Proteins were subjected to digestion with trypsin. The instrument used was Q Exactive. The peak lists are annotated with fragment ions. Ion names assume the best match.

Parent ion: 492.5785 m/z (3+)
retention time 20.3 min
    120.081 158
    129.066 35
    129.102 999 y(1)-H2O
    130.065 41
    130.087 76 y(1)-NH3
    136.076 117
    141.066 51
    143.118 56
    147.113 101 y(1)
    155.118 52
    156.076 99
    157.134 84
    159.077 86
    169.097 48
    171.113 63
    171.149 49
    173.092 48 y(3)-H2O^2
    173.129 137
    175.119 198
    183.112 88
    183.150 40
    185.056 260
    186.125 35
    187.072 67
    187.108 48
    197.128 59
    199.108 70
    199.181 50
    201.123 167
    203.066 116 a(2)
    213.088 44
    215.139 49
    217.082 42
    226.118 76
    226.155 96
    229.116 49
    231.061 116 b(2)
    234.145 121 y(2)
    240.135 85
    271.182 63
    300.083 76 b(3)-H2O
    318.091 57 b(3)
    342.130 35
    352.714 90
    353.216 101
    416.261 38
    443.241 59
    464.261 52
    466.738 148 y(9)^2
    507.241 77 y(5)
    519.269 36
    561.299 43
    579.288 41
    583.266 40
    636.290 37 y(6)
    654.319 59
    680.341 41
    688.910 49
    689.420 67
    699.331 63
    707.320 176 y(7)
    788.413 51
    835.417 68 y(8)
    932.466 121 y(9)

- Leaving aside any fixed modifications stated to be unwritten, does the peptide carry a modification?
  No, nothing to report.

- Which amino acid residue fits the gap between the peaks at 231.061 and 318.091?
  Difference 87.030, in line with serine (S) (residue mass 87.032).

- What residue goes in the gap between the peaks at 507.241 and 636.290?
  The gap is 129.049, which matches glutamate (E), residue mass 129.043.

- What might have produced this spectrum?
  DDSLIPKAESGESK, 0.99

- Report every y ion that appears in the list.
  y1, y2, y5, y6, y7, y8 and y9.